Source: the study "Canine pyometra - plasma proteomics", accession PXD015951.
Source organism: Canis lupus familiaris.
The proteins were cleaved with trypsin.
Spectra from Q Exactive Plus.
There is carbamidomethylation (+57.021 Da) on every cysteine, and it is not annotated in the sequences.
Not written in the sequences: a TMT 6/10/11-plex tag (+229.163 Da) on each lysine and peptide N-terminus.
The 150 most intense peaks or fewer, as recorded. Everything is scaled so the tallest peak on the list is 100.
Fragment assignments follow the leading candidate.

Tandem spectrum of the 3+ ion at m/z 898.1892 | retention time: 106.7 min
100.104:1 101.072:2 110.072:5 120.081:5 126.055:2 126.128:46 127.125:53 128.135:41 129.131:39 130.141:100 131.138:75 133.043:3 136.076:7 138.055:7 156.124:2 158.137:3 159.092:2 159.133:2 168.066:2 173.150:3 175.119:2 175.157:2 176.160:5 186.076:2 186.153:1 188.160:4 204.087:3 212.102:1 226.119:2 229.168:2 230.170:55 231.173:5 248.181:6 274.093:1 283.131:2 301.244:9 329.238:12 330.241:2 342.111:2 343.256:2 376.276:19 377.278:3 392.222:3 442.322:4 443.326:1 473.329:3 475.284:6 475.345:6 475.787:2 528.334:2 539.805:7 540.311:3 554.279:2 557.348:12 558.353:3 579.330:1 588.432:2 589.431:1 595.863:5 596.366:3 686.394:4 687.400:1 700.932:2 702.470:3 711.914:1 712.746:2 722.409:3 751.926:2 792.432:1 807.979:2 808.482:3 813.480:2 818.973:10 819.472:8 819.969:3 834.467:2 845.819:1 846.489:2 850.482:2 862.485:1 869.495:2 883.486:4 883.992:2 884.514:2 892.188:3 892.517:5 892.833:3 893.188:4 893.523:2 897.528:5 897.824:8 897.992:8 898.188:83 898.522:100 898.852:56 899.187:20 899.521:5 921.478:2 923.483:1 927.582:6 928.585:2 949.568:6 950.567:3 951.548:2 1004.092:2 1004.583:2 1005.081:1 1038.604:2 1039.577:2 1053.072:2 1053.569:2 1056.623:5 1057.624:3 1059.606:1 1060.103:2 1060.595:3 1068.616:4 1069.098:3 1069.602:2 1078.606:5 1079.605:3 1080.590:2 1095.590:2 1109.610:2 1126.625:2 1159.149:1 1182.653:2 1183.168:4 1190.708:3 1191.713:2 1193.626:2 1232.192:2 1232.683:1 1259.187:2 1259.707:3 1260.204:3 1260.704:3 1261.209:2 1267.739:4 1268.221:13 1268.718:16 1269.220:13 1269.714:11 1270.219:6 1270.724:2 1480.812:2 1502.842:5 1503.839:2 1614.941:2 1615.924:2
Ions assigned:
ion	m/z
y1 +K	376.28
y2 +V	475.35
y3 +L	588.43
y4 +N	702.47
y6 +PQ	927.58
y7 +E(na)	1078.61
y7^2+	539.81
y8 +D	1193.63
y11 +PLV	1502.84
y11^2+	751.93
y13^2+ +FK	1004.09
y14^2+ +E	1068.62
y16^2+ +LD	1182.65
b1 +V	329.24
b2 +L	442.32
b3 +D	557.35
b4 +E	686.39
b6 +FK	1190.71
b6^2+	595.86
b8^2+ +PL	700.93
b10 +VD	1614.94
b10^2+	807.98
b11^2+ +E(na)	883.49
b14^2+ +PQN	1053.07
b15^2+ +L	1109.61
b16^2+ +V	1159.15
y7-H2O	1060.60
y14-H2O^2+	1059.61
a1	301.24
precursor-H2O^3+	892.19
precursor-NH3^3+	892.52
precursor^3+	898.19
imm. Q	101.07
imm. F	120.08
cleaved tag	230.17
reporter	126.13
reporter	127.13
reporter	128.14
reporter	129.13
reporter	130.14
reporter	131.14
cleaved tag 13C	231.17
b1 13C	330.24
y1 13C	377.28
b2 13C	443.33
y7^2+ 13C	540.31
b3 13C	558.35
b6^2+ 13C	596.37
b4 13C	687.40
b10^2+ 13C	808.48
b11^2+ 13C	883.99
precursor^3+ 13C	898.52
precursor^3+ 13C2	898.85
precursor^3+ 13C3	899.19
y6 13C	928.59
b14^2+ 13C	1053.57
y14-H2O^2+ 13C	1060.10
y7 13C	1079.61
b6 13C	1191.71
y11 13C	1503.84
Best match: VLDEFKPLVDEPQNLVK with a sodium ion in place of a proton (+21.982 Da) (unlocalised) (confidence 90%)
Neutral mass: 2691.546 Da